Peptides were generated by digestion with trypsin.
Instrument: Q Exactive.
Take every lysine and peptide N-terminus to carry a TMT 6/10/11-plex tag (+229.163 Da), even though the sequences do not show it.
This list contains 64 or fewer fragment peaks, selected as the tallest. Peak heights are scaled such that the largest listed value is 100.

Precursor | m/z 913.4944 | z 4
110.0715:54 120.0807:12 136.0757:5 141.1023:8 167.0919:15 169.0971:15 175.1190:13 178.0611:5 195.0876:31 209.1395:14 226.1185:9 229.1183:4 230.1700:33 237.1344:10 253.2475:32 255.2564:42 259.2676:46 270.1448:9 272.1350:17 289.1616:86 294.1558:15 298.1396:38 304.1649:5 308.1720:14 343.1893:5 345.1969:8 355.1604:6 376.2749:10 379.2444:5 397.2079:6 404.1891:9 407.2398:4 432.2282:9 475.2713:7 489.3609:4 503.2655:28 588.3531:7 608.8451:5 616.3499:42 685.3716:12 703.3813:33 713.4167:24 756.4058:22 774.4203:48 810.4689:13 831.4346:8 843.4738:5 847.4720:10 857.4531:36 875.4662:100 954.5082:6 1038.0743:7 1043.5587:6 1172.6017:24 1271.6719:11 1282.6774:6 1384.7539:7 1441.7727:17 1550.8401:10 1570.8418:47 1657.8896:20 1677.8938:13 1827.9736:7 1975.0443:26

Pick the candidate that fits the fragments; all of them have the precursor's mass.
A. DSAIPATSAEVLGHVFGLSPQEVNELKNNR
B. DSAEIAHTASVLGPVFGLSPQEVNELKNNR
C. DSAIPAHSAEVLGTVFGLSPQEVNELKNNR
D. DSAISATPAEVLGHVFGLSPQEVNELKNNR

D. In terms of matched b and y ions, the counts are 14 for A, 6 for B, 8 for C and 16 for D.

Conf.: secure
Explained peaks: imm H = 110.0715, imm F = 120.0807, internal PA-CO = 141.1023, internal GH-CO = 167.0919, internal PA = 169.0971, y1 = 175.1190, internal GH = 195.0876, internal HV-CO = 209.1395, internal PQ = 226.1185, internal EV = 229.1183, cleaved tag = 230.1700, internal HV = 237.1344, internal ATP = 270.1448, y2-NH3 = 272.1350, y2 = 289.1616, internal GHV = 294.1558, internal PAE = 298.1396, internal VFG = 304.1649, internal LGH = 308.1720, b1 = 345.1969, internal PQE = 355.1604, internal PAEV = 397.2079, internal VLGH = 407.2398, b2 = 432.2282, a3 = 475.2713, b3 = 503.2655, a4 = 588.3531, b4 = 616.3499, b5-H2O = 685.3716, b5 = 703.3813, y18(3+) = 756.4058, b6 = 774.4203, a7 = 847.4720, b7-H2O = 857.4531, b7 = 875.4662, b8-H2O = 954.5082, b9 = 1043.5587, b10 = 1172.6017, b11 = 1271.6719, b12 = 1384.7539, b13 = 1441.7727, b15 = 1677.8938